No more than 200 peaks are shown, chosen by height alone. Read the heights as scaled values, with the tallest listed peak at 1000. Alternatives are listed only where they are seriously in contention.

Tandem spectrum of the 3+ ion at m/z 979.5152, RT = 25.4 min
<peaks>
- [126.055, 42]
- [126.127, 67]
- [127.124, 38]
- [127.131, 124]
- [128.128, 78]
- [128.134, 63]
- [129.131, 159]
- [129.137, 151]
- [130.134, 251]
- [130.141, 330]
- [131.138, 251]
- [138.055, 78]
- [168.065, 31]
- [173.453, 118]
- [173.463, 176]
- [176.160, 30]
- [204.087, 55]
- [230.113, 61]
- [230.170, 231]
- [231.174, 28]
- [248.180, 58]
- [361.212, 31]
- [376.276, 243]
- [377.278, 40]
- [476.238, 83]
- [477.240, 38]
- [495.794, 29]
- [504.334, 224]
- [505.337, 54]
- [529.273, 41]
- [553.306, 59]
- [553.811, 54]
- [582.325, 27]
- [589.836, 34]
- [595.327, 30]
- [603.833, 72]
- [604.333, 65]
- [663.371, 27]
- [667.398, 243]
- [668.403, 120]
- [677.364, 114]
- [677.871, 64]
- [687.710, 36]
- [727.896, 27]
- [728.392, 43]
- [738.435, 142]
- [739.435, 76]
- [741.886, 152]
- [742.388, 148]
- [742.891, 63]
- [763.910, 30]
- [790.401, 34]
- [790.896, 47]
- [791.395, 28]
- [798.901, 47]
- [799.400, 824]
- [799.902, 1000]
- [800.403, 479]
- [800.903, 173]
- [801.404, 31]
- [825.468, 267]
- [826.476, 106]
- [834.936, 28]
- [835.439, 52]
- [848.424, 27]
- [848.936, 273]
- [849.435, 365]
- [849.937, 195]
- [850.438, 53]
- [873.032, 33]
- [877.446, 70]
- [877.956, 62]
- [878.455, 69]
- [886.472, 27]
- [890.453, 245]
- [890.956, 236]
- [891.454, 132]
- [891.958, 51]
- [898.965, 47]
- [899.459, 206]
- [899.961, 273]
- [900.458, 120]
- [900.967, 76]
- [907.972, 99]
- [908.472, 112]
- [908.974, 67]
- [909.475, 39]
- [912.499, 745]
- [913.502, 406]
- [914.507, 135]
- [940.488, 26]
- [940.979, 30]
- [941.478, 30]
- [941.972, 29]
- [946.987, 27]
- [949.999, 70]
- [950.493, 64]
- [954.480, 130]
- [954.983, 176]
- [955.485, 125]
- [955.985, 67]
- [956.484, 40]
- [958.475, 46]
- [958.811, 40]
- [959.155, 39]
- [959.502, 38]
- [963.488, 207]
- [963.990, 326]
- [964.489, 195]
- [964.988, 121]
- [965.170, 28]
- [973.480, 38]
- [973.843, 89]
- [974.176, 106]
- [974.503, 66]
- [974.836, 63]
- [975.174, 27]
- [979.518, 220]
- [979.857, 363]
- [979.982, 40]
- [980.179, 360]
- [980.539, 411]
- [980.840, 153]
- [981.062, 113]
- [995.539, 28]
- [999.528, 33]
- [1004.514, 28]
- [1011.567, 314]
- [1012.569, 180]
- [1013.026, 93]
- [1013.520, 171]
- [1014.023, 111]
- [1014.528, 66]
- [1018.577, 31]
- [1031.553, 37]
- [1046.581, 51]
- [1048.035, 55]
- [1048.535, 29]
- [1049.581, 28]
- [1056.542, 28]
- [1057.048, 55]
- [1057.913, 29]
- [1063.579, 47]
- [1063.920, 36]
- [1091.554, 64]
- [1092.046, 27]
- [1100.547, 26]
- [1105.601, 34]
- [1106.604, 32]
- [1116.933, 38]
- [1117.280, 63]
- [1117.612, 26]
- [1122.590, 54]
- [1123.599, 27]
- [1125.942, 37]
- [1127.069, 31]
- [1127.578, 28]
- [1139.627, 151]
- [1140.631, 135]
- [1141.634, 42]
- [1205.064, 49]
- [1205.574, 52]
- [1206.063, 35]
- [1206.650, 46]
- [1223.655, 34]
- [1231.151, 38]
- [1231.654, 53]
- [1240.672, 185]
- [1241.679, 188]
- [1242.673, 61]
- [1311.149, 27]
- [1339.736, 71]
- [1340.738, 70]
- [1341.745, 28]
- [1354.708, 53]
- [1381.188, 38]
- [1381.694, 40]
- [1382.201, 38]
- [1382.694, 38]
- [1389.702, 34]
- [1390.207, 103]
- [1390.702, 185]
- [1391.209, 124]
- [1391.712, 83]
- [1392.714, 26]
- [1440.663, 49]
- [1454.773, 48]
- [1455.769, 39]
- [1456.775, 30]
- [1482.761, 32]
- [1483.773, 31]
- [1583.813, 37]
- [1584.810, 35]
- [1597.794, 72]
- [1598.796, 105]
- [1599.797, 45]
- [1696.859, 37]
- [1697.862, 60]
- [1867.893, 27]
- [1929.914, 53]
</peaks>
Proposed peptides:
1) [TMT6plex]-MDK[TMT6plex]NASTFEDVTQVSSAYQK[TMT6plex]	0.99
Modified residues: a TMT 6/10/11-plex tag on the N-terminus, a TMT 6/10/11-plex tag on K3 and a TMT 6/10/11-plex tag on K20
Elemental formula: C119[13C]12H209N28[15N]3O42S
Calculated mass: 2935.5206 Da
Explained intensity: 76%
Protein: Src substrate cortactin (CTTN, Q14247)
Observed mass: 2935.524 Da
Fragment ions:
126.127,reporter ion
127.124,reporter ion
127.131,reporter ion
128.128,reporter ion
128.134,reporter ion
129.131,reporter ion
129.137,reporter ion
130.134,reporter ion
130.141,reporter ion
131.138,reporter ion
230.113,internal TQ
230.170,intact tag
231.174,intact tag isotope
361.212,b1
376.276,y1
377.278,y1 isotope
476.238,b2
477.240,b2 isotope
504.334,y2
505.337,y2 isotope
553.306,b6^2+
553.811,b6^2+ isotope
603.833,b7^2+
604.333,b7^2+ isotope
667.398,y3
668.403,y3 isotope
677.364,b8^2+
677.871,b8^2+ isotope
727.896,y11^2+
728.392,y11^2+ isotope
738.435,y4
739.435,y4 isotope
741.886,b9^2+
742.388,b9^2+ isotope
742.891,b9^2+ 2nd isotope
790.401,b10-H2O^2+
790.896,b10-H2O^2+ isotope
791.395,b10-H2O^2+ 2nd isotope
799.400,b10^2+
799.902,b10^2+ isotope
800.403,b10^2+ 2nd isotope
800.903,b10^2+ 3rd isotope
825.468,y5
826.476,y5 isotope
848.936,b11^2+
849.435,b11^2+ isotope
849.937,b11^2+ 2nd isotope
850.438,b11^2+ 3rd isotope
890.453,b12-H2O^2+
890.956,b12-H2O^2+ isotope
891.454,b12-H2O^2+ 2nd isotope
891.958,b12-H2O^2+ 3rd isotope
899.459,b12^2+
899.961,b12^2+ isotope
900.458,b12^2+ 2nd isotope
900.967,b12^2+ 3rd isotope
912.499,y6
913.502,y6 isotope
914.507,y6 2nd isotope
954.480,b13-H2O^2+
954.983,b13-NH3^2+
955.485,b13-NH3^2+ isotope
955.985,b13-NH3^2+ 2nd isotope
956.484,b13-NH3^2+ 3rd isotope
963.488,b13^2+
963.990,b13^2+ isotope
964.489,b13^2+ 2nd isotope
964.988,b13^2+ 3rd isotope
973.843,parent-NH3^3+
974.176,parent-NH3^3+ isotope
974.503,parent-NH3^3+ 2nd isotope
974.836,parent-NH3^3+ 3rd isotope
979.518,parent^3+
979.857,parent^3+ isotope
1004.514,b14-NH3^2+
1011.567,y7
1012.569,y7 isotope
1013.026,b14^2+
1013.520,b14^2+ isotope
1014.023,b14^2+ 2nd isotope
1014.528,b14^2+ 3rd isotope
1018.577,b5
1056.542,b15^2+
1057.048,b15^2+ isotope
1105.601,b6
1106.604,b6 isotope
1122.590,y8-NH3
1123.599,y8-NH3 isotope
1127.069,b17-NH3^2+
1127.578,b17-NH3^2+ isotope
1139.627,y8
1140.631,y8 isotope
1141.634,y8 2nd isotope
1206.650,b7
1223.655,y9-NH3
1231.151,y18^2+
1231.654,y18^2+ isotope
1240.672,y9
1241.679,y9 isotope
1242.673,y9 2nd isotope
1339.736,y10
1340.738,y10 isotope
1341.745,y10 2nd isotope
1454.773,y11
1455.769,y11 isotope
1456.775,y11 2nd isotope
1482.761,b9
1483.773,b9 isotope
1583.813,y12
1584.810,y12 isotope
1597.794,b10
1598.796,b10 isotope
1599.797,b10 2nd isotope
1696.859,b11
1697.862,b11 isotope

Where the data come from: The biological material was derived from Homo sapiens. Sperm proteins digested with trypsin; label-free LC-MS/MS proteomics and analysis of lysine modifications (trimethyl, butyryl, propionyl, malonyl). Sample conditions: material: sperm from semen; clinical group: normal. Proteins were proteolysed with trypsin. Spectra from Orbitrap Fusion, fragmentation method HCD.